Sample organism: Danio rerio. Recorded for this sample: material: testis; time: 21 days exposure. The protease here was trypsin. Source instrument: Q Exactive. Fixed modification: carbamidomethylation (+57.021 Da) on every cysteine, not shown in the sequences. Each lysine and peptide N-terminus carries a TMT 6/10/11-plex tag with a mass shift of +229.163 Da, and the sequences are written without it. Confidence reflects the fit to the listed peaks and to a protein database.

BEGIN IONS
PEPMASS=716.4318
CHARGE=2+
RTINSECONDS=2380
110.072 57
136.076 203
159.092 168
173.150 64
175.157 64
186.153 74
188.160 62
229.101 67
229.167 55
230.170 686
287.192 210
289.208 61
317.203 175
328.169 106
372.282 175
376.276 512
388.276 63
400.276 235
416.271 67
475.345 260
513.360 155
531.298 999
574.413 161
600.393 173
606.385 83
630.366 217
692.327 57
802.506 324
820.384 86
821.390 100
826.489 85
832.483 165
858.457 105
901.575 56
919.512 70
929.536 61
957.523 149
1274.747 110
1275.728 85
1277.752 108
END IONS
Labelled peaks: 230.170 -> intact tag; 376.276 -> y1; 475.345 -> y2; 400.276 -> b2; 287.192 -> b1; 372.282 -> a2; 600.393 -> b4; 832.483 -> y5; 513.360 -> b3; 957.523 -> b7; 826.489 -> b6; 606.385 -> y3; 919.512 -> y6; 929.536 -> a7
Best hit: GIISPEMVK
Assignment confidence: 99%
Modified residues: only the fixed ones
Monoisotopic mass: 1430.8573 Da
Explained intensity: 45%
Bonds covered: 7 of 8
Protein: Hydroxysteroid dehydrogenase-like protein 2 (hsdl2, Q6P5L8)
Residues: 316-324
Protein's organism: Danio rerio
Order not fixed by the main ion series: P5-E6